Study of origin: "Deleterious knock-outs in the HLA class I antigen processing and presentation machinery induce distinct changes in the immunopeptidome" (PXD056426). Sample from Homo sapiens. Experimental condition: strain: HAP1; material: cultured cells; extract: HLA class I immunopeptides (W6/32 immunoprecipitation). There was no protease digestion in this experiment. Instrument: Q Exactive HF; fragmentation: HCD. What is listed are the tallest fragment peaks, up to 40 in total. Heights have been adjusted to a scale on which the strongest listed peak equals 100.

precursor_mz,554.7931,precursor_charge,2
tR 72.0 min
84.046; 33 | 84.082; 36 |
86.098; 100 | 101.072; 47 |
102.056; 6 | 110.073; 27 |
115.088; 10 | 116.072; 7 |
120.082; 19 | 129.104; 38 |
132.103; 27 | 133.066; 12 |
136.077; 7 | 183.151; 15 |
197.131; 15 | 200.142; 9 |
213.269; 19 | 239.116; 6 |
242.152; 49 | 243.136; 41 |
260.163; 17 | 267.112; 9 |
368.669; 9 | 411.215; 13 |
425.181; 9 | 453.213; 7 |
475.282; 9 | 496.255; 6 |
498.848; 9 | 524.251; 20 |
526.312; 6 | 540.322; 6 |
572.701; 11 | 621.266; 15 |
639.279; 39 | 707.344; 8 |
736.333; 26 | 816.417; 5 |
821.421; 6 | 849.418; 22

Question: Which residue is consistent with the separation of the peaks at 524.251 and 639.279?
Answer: Delta = 115.028; match: aspartate (D) (residue mass 115.027).

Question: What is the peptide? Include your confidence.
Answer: GETHVDPIQL [0.99]

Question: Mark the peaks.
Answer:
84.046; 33 imm(E-H2O) | 84.082; 36 unknown |
86.098; 100 imm(L/I) | 101.072; 47 imm(Q) |
102.056; 6 imm(E) | 110.073; 27 imm(H) |
115.088; 10 unknown | 116.072; 7 unknown |
120.082; 19 unknown | 129.104; 38 unknown |
132.103; 27 y1 | 133.066; 12 unknown |
136.077; 7 unknown | 183.151; 15 unknown |
197.131; 15 unknown | 200.142; 9 unknown |
213.269; 19 unknown | 239.116; 6 internal-TH |
242.152; 49 y2-H2O | 243.136; 41 y2-NH3 |
260.163; 17 y2 | 267.112; 9 unknown |
368.669; 9 b7(2+) | 411.215; 13 unknown |
425.181; 9 b4 | 453.213; 7 internal-THVD |
475.282; 9 unknown | 496.255; 6 a5 |
498.848; 9 unknown | 524.251; 20 b5 |
526.312; 6 unknown | 540.322; 6 unknown |
572.701; 11 unknown | 621.266; 15 b6-H2O |
639.279; 39 b6 | 707.344; 8 unknown |
736.333; 26 b7 | 816.417; 5 unknown |
821.421; 6 a8 | 849.418; 22 b8

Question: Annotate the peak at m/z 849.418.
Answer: You are looking at b8 at m/z 849.418, which corresponds to the first 8 residues (GETHVDPI), charge 1+.

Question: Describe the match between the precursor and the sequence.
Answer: The mass error is +14.1 ppm, as the calculated m/z is 554.7853.

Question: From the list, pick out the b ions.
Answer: b4, b5, b6, b7 and b8.

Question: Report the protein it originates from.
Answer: Zinc finger homeobox protein 4 (ZFHX4, Q86UP3), residues 3185 to 3194.